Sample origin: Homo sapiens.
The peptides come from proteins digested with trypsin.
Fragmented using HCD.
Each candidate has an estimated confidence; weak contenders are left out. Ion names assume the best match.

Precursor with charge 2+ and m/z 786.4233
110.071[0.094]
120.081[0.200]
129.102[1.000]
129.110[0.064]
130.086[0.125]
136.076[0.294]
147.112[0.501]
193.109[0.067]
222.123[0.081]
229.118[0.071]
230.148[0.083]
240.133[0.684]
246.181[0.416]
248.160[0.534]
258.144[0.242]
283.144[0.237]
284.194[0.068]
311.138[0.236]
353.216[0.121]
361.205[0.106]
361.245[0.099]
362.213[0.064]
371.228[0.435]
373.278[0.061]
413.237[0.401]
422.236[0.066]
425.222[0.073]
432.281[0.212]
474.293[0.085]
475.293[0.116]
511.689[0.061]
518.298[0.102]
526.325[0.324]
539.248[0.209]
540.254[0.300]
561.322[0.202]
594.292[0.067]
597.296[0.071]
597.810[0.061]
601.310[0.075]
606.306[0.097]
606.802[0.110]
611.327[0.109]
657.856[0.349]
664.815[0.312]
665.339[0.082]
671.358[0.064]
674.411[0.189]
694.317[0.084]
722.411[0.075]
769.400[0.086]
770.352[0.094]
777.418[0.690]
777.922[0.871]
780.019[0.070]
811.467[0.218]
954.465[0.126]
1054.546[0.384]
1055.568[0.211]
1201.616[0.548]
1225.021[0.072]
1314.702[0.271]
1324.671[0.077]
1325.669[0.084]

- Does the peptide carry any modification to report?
  No modifications to list.

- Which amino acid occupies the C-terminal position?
  Lysine (K).

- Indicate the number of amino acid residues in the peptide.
  A total of 13 residues.

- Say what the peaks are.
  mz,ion
147.112,y1 +K
248.160,y2 +T
361.245,y3 +L
432.281,y4 +A
561.322,y5 +E
674.411,y6 +I
811.467,y7 +H
1054.546,y9 +NE
1201.616,y10 +F
601.310,y10^2+
1314.702,y11 +L
657.856,y11^2+
258.144,b2 +EK
371.228,b3 +L
518.298,b4 +F
606.306,b10^2+
1324.671,b11 +L
129.102,y1-18
130.086,y1-17
240.133,b2-18
353.216,b3-18
597.296,b10-18^2+
230.148,a2
777.418,p-18^2+
777.922,p-17^2+
110.071,imm(H)
120.081,imm(F)
606.802,b10^2+ iso1
1325.669,b11 iso1

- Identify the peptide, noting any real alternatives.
  EKLFNEHIEALTK - confident

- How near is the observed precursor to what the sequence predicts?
  Against the calculated m/z of 786.4250, the error is -2.2 ppm.

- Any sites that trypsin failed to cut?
  1, located after K2.

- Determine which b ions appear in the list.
  b2, b3, b4, b10 and b11.

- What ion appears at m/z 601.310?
  The ion y10^2+ accounts for m/z 601.310: the last 10 residues (FNEHIEALTK), charge 2+.